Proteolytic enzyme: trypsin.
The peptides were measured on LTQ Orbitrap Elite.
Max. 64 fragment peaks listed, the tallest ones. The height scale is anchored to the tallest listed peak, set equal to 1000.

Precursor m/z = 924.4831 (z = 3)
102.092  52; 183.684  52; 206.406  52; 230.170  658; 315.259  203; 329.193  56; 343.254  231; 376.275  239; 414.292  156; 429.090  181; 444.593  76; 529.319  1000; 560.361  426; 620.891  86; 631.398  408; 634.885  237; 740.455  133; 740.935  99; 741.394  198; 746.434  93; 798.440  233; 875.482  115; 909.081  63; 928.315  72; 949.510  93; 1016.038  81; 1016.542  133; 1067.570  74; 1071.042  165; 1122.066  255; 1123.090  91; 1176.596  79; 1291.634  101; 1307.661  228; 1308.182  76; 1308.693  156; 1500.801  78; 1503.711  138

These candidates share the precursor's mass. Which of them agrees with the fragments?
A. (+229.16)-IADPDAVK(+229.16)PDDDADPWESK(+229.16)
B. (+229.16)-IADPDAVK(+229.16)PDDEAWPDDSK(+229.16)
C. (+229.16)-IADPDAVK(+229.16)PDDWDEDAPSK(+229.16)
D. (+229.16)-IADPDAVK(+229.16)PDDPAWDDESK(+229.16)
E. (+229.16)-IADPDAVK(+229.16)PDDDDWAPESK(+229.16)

Select C ((+229.16)-IADPDAVK(+229.16)PDDWDEDAPSK(+229.16)). Count of matched b and y ions: 12 for A, 11 for B, 15 for C, 11 for D and 11 for E.

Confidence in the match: confident, 99%
Fragment matches: 376.275 = y1, 560.361 = y3, 631.398 = y4, 746.434 = y5, 875.482 = y6, 1016.038 = y14++, 1122.066 = y16++, 343.254 = b1, 414.292 = b2, 529.319 = b3, 741.394 = b5, 634.885 = b8++, 740.935 = b10++, 798.440 = b11++, 1071.042 = b15++, 315.259 = a1, 740.455 = internal PDAVK(+229.16), 230.170 = cleaved tag, 1016.542 = y14++ iso1